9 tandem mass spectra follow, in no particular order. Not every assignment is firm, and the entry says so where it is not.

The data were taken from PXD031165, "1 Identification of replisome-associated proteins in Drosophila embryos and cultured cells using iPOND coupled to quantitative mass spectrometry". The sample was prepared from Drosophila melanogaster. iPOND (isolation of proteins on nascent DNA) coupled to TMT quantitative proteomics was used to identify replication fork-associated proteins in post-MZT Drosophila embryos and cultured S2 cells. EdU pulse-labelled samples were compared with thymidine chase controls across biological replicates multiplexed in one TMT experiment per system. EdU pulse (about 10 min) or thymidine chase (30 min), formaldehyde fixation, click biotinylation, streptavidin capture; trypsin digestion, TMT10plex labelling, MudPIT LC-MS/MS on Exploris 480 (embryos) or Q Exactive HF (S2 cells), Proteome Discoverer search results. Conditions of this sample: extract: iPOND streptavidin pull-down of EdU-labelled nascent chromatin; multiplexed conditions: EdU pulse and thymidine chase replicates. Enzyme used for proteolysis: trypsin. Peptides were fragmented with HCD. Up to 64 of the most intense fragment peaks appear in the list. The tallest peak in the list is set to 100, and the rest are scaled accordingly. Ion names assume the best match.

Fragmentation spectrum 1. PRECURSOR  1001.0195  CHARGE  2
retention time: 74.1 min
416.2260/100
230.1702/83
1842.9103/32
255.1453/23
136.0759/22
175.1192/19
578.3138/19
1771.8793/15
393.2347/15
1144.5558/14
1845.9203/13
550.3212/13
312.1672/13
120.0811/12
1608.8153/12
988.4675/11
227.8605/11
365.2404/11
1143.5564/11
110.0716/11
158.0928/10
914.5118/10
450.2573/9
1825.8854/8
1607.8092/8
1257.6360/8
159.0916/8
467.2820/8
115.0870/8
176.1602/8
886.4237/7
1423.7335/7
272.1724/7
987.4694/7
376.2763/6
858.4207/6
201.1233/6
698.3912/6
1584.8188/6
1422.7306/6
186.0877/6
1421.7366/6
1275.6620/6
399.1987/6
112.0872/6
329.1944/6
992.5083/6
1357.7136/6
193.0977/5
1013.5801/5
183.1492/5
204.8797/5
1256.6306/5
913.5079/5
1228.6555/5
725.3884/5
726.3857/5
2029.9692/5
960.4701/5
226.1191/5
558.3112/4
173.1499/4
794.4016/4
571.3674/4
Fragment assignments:
ion	m/z
y1 +R	175.1192
y2 +P	272.1724
y3 +G	329.1944
y4 +S	416.2260
y9	913.5079
b1 +[TMT6plex]-Y	393.2347
b2 +G	450.2573
b3 +Q	578.3138
b4 +F	725.3884
y1-NH3	158.0928
y2-NH3	255.1453
y3-NH3	312.1672
y4-NH3	399.1987
y7-NH3	726.3857
y12-NH3	1256.6306
y15-H2O 2+	794.4016
a1	365.2404
a3	550.3212
int(GQ)	186.0877
int(TV)	201.1233
imm(R-NH3)	112.0872
imm(F)	120.0811
imm(Y)	136.0759
tag ion	230.1702
y9 13C	914.5118
y12-NH3 13C	1257.6360
Top hit: [TMT6plex]-YGQFC[Carbamidomethyl]TVGLVIDSGPR as its M+3 isotope, almost certain, 99%
Modifications: a TMT 6/10/11-plex tag on the N-terminus and carbamidomethylation on C5
Monoisotopic mass: 1997.0243 Da
Explained intensity: 58%

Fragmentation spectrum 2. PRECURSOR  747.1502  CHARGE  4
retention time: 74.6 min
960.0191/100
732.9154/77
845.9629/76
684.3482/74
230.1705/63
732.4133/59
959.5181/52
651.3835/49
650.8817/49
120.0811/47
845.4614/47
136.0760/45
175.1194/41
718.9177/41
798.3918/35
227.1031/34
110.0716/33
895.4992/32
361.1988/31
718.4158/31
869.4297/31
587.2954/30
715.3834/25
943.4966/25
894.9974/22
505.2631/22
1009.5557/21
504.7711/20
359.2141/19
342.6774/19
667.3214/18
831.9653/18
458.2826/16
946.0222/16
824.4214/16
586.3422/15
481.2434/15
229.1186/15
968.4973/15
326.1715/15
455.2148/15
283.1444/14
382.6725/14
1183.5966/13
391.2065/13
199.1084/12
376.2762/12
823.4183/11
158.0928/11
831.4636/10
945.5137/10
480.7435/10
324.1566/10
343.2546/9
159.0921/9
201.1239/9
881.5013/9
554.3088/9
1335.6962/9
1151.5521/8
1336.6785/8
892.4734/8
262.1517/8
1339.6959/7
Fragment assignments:
ion	m/z
y1 +R	175.1194
y2 +W	361.1988
y4 +PE	587.2954
y5 +P	684.3482
y5 2+	342.6774
y6 +N	798.3918
y7 +A	869.4297
y8 +V	968.4973
b1 +[TMT6plex]-E	359.2141
b2 +V	458.2826
b3 +Q	586.3422
b4 +E	715.3834
b6 +LD	943.4966
b7 2+ +K[TMT6plex]	650.8817
b8 2+ +Y	732.4133
b10 2+ +PE	845.4614
b11 2+ +V	894.9974
b12 2+ +E	959.5181
y1-NH3	158.0928
y5-NH3	667.3214
int(PE-CO)	199.1084
int(LD-CO)	201.1239
int(PE)	227.1031
int(LD)	229.1186
int(PPE)	324.1566
int(PEV)	326.1715
int(PEVE)	455.2148
imm(Y)	136.0760
imm(W)	159.0921
tag ion	230.1705
b7 2+ 13C	651.3835
b8 2+ 13C	732.9154
b10 2+ 13C	845.9629
b11 2+ 13C	895.4992
b12 2+ 13C	960.0191
Top hit: [TMT6plex]-EVQELDK[TMT6plex]YPEVEVVANPPEWR as its M+1 isotope, almost certain, 99%
Modifications: a TMT 6/10/11-plex tag on the N-terminus and a TMT 6/10/11-plex tag on K7
Monoisotopic mass: 2983.5697 Da
Explained intensity: 72%

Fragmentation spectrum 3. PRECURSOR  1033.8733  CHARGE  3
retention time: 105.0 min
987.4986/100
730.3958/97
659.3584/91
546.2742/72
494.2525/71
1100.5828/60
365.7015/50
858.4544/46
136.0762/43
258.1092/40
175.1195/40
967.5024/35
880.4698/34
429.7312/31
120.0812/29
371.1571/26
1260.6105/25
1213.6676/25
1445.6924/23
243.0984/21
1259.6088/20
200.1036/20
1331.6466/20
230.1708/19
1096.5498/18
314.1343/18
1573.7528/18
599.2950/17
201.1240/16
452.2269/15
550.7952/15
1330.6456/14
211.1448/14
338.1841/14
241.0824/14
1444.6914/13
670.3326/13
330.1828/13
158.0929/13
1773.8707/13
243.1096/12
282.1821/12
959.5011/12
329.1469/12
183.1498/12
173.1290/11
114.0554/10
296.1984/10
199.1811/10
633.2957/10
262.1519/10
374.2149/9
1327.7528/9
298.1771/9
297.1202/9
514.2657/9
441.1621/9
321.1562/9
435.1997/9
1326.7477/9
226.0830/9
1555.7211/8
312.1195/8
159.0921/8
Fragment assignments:
ion	m/z
y1 +R	175.1195
y2 +Y	338.1841
y3 +N	452.2269
y4 +F	599.2950
y5 +A	670.3326
y7 +PL	880.4698
y8 +S	967.5024
y9 +E	1096.5498
y10 +Y	1259.6088
y11 +A	1330.6456
y12 +N	1444.6914
b4	546.2742
b5 +L	659.3584
b6 +A	730.3958
b7 +Q	858.4544
b8 +E	987.4986
b9 +L	1100.5828
b10 +I	1213.6676
b11 +L	1326.7477
y1-NH3	158.0929
y2-NH3	321.1562
y3-NH3	435.1997
y13-NH3	1555.7211
a8	959.5011
int(LS-CO)	173.1290
int(PL-CO)	183.1498
int(AQ)	200.1036
int(LS)	201.1240
int(PL)	211.1448
int(QN)	243.1096
int(QE)	258.1092
int(PLA)	282.1821
int(SPL)	298.1771
int(ESP)	314.1343
int(AQE)	329.1469
imm(F)	120.0812
imm(Y)	136.0762
tag ion	230.1708
y10 13C	1260.6105
b11 13C	1327.7528
y11 13C	1331.6466
y12 13C	1445.6924
Top hit: [TMT6plex]-GGSDLAQELILSLQNAYESPLAFNYR as its M+1 isotope, almost certain, 98%
Modifications: a TMT 6/10/11-plex tag on the N-terminus
Monoisotopic mass: 3097.5923 Da
Explained intensity: 75%

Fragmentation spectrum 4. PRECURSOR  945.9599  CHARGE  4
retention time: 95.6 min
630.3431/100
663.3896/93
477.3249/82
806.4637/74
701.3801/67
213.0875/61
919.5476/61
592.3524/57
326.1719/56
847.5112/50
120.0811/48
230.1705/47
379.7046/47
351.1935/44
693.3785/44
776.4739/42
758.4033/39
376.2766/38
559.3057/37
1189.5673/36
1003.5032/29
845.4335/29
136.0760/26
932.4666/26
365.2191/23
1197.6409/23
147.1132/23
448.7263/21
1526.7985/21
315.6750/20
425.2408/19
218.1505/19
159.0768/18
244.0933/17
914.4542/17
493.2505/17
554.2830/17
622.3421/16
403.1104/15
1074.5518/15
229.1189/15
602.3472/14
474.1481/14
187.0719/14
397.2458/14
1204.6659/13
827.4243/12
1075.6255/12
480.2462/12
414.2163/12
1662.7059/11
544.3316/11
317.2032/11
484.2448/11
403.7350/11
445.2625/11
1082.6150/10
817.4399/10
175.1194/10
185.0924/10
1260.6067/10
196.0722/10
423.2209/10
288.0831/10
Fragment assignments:
ion	m/z
y1 +K[TMT6plex]	376.2766
y2 +T	477.3249
y3 +D	592.3524
y4 +A	663.3896
y5 +I	776.4739
y6 +A	847.5112
y8 +EV	1075.6255
y9 +E	1204.6659
b1 +[TMT6plex]-S	317.2032
b3 +GA	445.2625
b5 +GG	559.3057
b6 +A	630.3431
b7 +A	701.3801
b8 +G	758.4033
b9 +S	845.4335
b10 +S	932.4666
b11 +A	1003.5032
b13 +AD	1189.5673
b14 +A	1260.6067
b18	1662.7059
b9-H2O	827.4243
b10-H2O	914.4542
a6	602.3472
a9	817.4399
int(SA)	159.0768
int(PD-CO)	185.0924
int(AD)	187.0719
int(PD)	213.0875
int(DL)	229.1189
int(EN)	244.0933
int(GDD)	288.0831
int(PDL)	326.1719
int(GDDD)	403.1104
int(VPDL)	425.2408
int(PDLVE)	554.2830
imm(F)	120.0811
tag ion	230.1705
Top hit: [TMT6plex]-SGAGGAAGSSAADAGDDDVPDLVENFEEVAIADTK[TMT6plex] as its M+1 isotope, almost certain, 98%
Modifications: a TMT 6/10/11-plex tag on the N-terminus and a TMT 6/10/11-plex tag on K35
Monoisotopic mass: 3778.8063 Da
Explained intensity: 66%

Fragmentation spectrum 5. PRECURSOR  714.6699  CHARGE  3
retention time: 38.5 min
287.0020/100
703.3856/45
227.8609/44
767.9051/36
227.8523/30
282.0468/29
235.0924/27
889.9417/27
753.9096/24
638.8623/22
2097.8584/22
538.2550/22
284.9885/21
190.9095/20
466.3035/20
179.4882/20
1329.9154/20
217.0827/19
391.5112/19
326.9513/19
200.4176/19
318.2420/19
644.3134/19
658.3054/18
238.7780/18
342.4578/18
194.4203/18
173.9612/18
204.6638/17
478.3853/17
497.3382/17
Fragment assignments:
ion	m/z
y2 +SE	235.0924
b4 2+	466.3035
b7 2+ +SEE	638.8623
b8 2+ +E	703.3856
b9 2+ +E	767.9051
b11 2+ +ED	889.9417
y2-H2O	217.0827
Top hit: [TMT6plex]-KK[TMT6plex]ESSEEEEEDESE, about even, 60%; or K[TMT6plex]K[TMT6plex]ESSEEEEEDESE, less likely, 30%

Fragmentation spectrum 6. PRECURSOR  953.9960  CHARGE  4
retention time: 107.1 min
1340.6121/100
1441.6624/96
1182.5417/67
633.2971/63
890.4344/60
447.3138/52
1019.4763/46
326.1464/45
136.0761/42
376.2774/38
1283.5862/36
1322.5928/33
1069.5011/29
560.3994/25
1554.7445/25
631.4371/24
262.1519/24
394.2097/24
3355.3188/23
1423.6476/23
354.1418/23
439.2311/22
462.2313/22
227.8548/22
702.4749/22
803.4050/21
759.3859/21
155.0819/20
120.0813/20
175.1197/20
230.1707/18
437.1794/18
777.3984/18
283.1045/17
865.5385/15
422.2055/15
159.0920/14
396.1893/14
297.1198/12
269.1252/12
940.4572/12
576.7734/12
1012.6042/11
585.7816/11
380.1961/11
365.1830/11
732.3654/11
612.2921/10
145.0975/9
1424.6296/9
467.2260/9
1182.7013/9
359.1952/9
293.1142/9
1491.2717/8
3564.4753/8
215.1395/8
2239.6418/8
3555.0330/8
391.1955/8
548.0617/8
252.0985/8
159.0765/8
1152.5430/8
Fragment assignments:
ion	m/z
y1 +K[TMT6plex]	376.2774
y2 +A	447.3138
y3 +I	560.3994
y4 +A	631.4371
y5 +A	702.4749
y6 +Y	865.5385
y7 +F	1012.6042
b6	777.3984
b7 +Y	940.4572
b8 +E	1069.5011
b6-H2O	759.3859
b9-H2O	1152.5430
int(LSGT)	359.1952
imm(F)	120.0813
imm(Y)	136.0761
tag ion	230.1707
Top hit: [TMT6plex]-TNASSSYETATDTSLSGTLLNVDELFYAAIAK[TMT6plex] as its M+1 isotope, highly likely, 90%
Modifications: a TMT 6/10/11-plex tag on the N-terminus and a TMT 6/10/11-plex tag on K32
Monoisotopic mass: 3810.9457 Da
Explained intensity: 25%

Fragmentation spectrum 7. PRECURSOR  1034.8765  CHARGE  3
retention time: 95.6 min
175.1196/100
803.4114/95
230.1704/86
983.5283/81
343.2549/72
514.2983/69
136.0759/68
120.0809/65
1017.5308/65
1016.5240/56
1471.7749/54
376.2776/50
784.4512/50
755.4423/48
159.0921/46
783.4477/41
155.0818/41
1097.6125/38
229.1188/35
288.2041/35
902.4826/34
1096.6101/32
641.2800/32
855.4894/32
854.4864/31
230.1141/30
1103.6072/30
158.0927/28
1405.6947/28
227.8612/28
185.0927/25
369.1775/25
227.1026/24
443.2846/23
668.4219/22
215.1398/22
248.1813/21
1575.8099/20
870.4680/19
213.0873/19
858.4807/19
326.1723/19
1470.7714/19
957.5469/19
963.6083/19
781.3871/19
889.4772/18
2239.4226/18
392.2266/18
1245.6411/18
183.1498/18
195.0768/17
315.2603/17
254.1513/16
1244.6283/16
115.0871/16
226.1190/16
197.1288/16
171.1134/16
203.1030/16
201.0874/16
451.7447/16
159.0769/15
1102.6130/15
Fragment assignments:
ion	m/z
y1 +R	175.1196
y2 +I	288.2041
y4 +PE	514.2983
y6 +LQ	755.4423
y7 +D	870.4680
y8 +F	1017.5308
b1 +[TMT6plex]-I	343.2549
b4 +PLD	668.4219
b5 +D	783.4477
b6 +A	854.4864
b7 +E	983.5283
b8 +I	1096.6101
y1-NH3	158.0927
a1	315.2603
int(PLD)	326.1723
int(PLDDAE)	641.2800
imm(F)	120.0809
imm(W)	159.0921
tag ion	230.1704
b5 13C	784.4512
b6 13C	855.4894
b8 13C	1097.6125
Top hit: [TMT6plex]-IPLDDAEITTQTGLNSWFDLQPEIR as its M+1 isotope, highly likely, 90%; or [TMT6plex]-IPLDDAEITTQTGLN[Deamidated]SWFDLQPEIR, less likely, 10%
Modifications: a TMT 6/10/11-plex tag on the N-terminus
Monoisotopic mass: 3100.5920 Da
Explained intensity: 48%

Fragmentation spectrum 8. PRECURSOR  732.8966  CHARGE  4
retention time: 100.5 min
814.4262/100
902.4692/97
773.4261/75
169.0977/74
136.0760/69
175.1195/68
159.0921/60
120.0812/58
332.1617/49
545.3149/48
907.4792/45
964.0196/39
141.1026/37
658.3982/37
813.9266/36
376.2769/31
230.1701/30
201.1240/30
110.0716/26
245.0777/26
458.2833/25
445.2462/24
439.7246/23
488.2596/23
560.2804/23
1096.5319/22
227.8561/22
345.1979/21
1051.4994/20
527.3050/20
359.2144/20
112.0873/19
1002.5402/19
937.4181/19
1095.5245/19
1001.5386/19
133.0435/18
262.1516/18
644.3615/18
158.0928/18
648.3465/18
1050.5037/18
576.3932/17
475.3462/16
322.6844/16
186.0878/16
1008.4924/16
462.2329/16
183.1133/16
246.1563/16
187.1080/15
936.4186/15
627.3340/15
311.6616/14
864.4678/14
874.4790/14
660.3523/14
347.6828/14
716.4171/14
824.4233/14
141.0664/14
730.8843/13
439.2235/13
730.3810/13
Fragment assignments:
ion	m/z
y1 +R	175.1195
y4 +GQQ	488.2596
y5 +R	644.3615
y5 2+	322.6844
y10 2+	648.3465
y13 2+ +PAY	813.9266
b1 +[TMT6plex]-E	359.2144
b2 +V	458.2833
b3 +S	545.3149
b4 +I	658.3982
b5 +D	773.4261
b6 +E	902.4692
b7 +V	1001.5386
y1-NH3	158.0928
y5-NH3	627.3340
b3-H2O	527.3050
a6	874.4790
int(PAY)	332.1617
int(PAYL)	445.2462
imm(R-NH3)	112.0873
imm(F)	120.0812
imm(Y)	136.0760
tag ion	230.1701
y13 2+ 13C	814.4262
b7 13C	1002.5402
Top hit: [TMT6plex]-EVSIDEVLSVPAYLLFYDRGQQR as its M+2 isotope, almost certain, 99%
Modifications: a TMT 6/10/11-plex tag on the N-terminus
Monoisotopic mass: 2925.5439 Da
Explained intensity: 52%

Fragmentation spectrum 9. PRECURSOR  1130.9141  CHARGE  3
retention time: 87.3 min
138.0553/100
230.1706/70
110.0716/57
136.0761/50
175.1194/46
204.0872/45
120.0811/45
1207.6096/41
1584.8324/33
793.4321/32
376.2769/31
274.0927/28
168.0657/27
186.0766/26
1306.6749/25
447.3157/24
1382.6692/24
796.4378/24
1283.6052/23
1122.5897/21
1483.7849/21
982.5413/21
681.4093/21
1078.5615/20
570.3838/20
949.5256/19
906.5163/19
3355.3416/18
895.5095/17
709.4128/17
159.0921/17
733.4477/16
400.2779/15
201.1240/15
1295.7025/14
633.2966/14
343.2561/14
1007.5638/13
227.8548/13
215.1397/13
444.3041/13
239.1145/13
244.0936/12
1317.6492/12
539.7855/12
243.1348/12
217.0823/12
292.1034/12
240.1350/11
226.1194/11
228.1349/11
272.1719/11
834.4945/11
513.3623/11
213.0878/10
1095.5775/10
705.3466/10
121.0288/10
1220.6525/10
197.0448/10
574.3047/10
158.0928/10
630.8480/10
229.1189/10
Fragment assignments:
ion	m/z
y1 +K[TMT6plex]	376.2769
y2 +A	447.3157
y4 +FD	709.4128
y6 +SV	895.5095
y7 +S	982.5413
y9 +TH	1220.6525
b2 +[TMT6plex]-GI	400.2779
b3 +L	513.3623
b4 +G	570.3838
b5 +Y	733.4477
b6 +T	834.4945
b7 +D	949.5256
b8 +E	1078.5615
b9 +E	1207.6096
b10 +V	1306.6749
imm(H)	110.0716
imm(F)	120.0811
imm(Y)	136.0761
tag ion	230.1706
Top hit: [TMT6plex]-GILGYTDEEVVSTDFLSDTHSSVFDAK[TMT6plex], highly likely, 90%
Modifications: a TMT 6/10/11-plex tag on the N-terminus and a TMT 6/10/11-plex tag on K27
Monoisotopic mass: 3389.6920 Da
Mass error: +8.4 ppm
Explained intensity: 38%